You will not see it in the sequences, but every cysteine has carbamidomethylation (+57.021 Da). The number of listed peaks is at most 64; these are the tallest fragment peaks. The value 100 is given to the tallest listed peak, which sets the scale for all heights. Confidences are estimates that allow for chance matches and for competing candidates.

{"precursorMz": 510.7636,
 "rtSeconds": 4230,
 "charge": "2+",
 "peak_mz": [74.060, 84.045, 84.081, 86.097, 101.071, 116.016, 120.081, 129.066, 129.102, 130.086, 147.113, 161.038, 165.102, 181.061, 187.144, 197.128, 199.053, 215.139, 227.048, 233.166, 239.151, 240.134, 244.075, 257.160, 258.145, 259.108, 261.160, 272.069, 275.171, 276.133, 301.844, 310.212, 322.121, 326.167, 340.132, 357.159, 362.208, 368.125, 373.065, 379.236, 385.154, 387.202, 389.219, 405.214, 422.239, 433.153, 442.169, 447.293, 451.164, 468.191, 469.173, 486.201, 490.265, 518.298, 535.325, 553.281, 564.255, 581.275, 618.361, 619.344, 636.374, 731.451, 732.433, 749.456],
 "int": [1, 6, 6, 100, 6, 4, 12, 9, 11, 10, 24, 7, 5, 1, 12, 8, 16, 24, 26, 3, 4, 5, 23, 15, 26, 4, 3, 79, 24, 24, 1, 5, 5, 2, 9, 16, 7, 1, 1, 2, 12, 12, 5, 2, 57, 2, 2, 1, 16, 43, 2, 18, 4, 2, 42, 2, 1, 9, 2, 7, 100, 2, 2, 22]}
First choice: CQ[-17.0265]ITLFQK (prob. 90%)
Elemental formula: C46H73N11O13S | Precursor error: +1.6 ppm | Share of listed intensity explained: 85% | Backbone bonds with an ion: 6 of 7 | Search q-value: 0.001 | Organism: Sordaria macrospora | Precursor neutral mass: 1019.513 Da
Assignments:
74.060	immonium T
84.045	immonium Q-NH3
84.081	immonium K-NH3
86.097	immonium L/I
101.071	immonium Q
120.081	immonium F
129.102	y1-H2O
130.086	y1-NH3
147.113	y1
187.144	internal IT-CO
197.128	internal IT-H2O
215.139	internal IT
233.166	internal LF-CO
244.075	a2
257.160	y2-H2O
258.145	y2-NH3
261.160	internal LF
272.069	b2
275.171	y2
276.133	internal FQ
357.159	a3
362.208	internal TLF
368.125	b3-NH3
385.154	b3
389.219	internal LFQ
405.214	y3-NH3
422.239	y3
468.191	b4-H2O
469.173	b4-NH3
486.201	b4
490.265	internal TLFQ
518.298	y4-NH3
535.325	y4
581.275	b5-H2O
618.361	y5-H2O
619.344	y5-NH3
636.374	y5
731.451	y6-H2O
732.433	y6-NH3
749.456	y6

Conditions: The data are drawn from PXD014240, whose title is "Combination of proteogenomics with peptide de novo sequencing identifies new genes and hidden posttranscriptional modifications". Material from Sordaria macrospora was analysed. Sample conditions: strain: R19027 (wild type); genotype: wild type; genome: PRJNA391581; material: mycelium; time: 7 days; medium: BMM liquid medium; method: trypsin digestion, pH 8. Digest: trypsin.